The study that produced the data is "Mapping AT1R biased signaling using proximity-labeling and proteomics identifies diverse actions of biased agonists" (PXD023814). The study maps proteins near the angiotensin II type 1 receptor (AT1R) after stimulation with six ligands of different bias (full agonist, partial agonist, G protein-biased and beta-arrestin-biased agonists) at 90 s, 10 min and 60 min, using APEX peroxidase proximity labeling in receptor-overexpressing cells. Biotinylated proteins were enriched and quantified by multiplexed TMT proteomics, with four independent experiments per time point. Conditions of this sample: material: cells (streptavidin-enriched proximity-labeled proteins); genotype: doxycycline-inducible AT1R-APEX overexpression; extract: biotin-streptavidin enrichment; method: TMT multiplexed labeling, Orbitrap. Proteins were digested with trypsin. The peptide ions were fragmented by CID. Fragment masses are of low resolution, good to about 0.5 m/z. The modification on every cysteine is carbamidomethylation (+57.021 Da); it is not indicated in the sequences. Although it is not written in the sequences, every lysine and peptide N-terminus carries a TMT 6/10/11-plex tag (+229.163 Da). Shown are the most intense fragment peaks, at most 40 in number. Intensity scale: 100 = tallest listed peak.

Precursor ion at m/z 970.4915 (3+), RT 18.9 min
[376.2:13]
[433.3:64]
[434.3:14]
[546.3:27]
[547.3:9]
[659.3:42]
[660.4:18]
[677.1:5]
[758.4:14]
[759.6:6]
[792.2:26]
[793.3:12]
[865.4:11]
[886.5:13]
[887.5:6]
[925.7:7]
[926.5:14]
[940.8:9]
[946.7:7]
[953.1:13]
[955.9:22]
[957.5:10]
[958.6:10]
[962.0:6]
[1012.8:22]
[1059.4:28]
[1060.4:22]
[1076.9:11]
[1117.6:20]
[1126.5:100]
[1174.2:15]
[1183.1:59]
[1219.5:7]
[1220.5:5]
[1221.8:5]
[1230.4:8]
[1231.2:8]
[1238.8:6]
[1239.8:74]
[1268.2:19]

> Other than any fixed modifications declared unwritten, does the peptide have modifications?
No modifications to list.

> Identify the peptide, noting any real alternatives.
TSGSDDPGICSNTDSTQAQVLLGK
Match confidence: 0.99
Close rivals: none

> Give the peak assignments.
376.2 = y1, 433.3 = y2, 434.3 = y2 isotope, 546.3 = y3, 547.3 = y3 isotope, 659.3 = y4, 660.4 = y4 isotope, 677.1 = b5, 758.4 = y5, 759.6 = y5 isotope, 792.2 = b6, 793.3 = b6 isotope, 886.5 = y6, 887.5 = y6 isotope, 957.5 = y7, 1012.8 = b18++, 1059.4 = b9 or y18++, 1076.9 = b19++, 1219.5 = b10, 1220.5 = b10 isotope, 1238.8 = b22++

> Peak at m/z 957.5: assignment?
The annotation at m/z 957.5 is y7, which stands for the last 7 residues (AQVLLGK), charge 1+.